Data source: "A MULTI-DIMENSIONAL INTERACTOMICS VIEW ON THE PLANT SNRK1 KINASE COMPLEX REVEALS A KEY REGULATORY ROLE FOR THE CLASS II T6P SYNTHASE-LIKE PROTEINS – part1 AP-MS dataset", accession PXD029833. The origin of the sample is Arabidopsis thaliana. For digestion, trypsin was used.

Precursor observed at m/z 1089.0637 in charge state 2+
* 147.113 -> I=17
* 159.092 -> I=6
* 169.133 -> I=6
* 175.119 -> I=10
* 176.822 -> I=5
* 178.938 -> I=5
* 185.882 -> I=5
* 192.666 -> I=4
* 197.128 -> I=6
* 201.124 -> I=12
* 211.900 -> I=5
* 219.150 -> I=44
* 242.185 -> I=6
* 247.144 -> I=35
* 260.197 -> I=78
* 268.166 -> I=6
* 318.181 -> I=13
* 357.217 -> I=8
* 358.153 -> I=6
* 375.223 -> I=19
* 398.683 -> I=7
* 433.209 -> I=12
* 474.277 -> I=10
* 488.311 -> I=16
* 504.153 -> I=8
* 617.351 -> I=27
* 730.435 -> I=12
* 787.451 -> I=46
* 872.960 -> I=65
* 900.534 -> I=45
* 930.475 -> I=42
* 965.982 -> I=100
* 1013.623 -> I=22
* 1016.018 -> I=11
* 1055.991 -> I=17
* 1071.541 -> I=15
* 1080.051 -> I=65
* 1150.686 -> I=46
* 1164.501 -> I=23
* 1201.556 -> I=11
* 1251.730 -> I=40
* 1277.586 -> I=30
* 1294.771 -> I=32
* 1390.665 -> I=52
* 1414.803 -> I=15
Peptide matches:
- FVADGSGEYTHLLGLELDLK: very strong, 99%
PTMs: none | Elemental formula: C99H153N23O32 | Precursor mass error: +3.5 ppm | Matched intensity: 84% | Cleavages seen: 15 of 19 | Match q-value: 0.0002 | Residues whose order the peaks leave open: F1-V2, G5-E8
Peak annotations: y1 (147.113) | y2 (260.197) | y3 (375.223) | y4 (488.311) | y5 (617.351) | y6 (730.435) | y7 (787.451) | y8 (900.534) | y9 (1013.623) | y10 (1150.686) | y11 (1251.730) | y12 (1414.803) | y16++ (872.960) | y17++ (930.475) | y18++ (965.982) | b2 (247.144) | b3 (318.181) | b4 (433.209) | b11 (1164.501) | b12 (1277.586) | b13 (1390.665) | b19++ (1016.018) | y2-H2O (242.185) | y3-H2O (357.217) | a2 (219.150) | precursor-H2O++ (1080.051)